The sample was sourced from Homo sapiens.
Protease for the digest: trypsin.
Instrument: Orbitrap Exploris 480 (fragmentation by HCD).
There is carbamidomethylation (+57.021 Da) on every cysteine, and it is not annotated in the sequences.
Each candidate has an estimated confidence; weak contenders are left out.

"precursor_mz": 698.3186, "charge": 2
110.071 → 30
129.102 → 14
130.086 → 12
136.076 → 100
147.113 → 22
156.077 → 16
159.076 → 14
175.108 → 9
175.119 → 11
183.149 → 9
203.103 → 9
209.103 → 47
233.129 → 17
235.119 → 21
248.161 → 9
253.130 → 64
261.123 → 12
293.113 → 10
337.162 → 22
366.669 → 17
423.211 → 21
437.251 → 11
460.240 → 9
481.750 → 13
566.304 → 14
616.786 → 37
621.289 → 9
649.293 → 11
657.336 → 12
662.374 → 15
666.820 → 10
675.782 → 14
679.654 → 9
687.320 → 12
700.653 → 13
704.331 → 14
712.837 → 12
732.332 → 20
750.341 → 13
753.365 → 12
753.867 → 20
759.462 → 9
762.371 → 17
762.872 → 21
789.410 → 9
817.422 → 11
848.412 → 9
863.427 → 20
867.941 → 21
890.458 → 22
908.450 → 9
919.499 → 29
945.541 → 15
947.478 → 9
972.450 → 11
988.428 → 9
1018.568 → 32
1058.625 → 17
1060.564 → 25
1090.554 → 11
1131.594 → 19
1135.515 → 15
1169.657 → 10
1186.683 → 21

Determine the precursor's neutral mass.
Take the m/z, subtract 1.00728, multiply what remains by 2, and you get 1394.623 Da.

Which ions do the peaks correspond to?
129.102 is y1-H2O, 130.086 is y1-NH3, 136.076 is imm. Y, 147.113 is y1, 233.129 is a2, 248.161 is y2, 261.123 is b2, 616.786 is y9^2, 908.450 is y7-CH4SO, 972.450 is y7, 1135.515 is y8

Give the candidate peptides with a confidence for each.
YPYM(+15.99)VEWYTK 99%
Apparently also in the isolation window: HDDPALTLVAGLTSNKPTDK (3+), giving 460.240 is y4, 649.293 is b6, 750.341 is b7, 789.410 is y7, 863.427 is b8, 890.458 is y8, 1060.564 is y10, 1090.554 is b11, 1131.594 is y11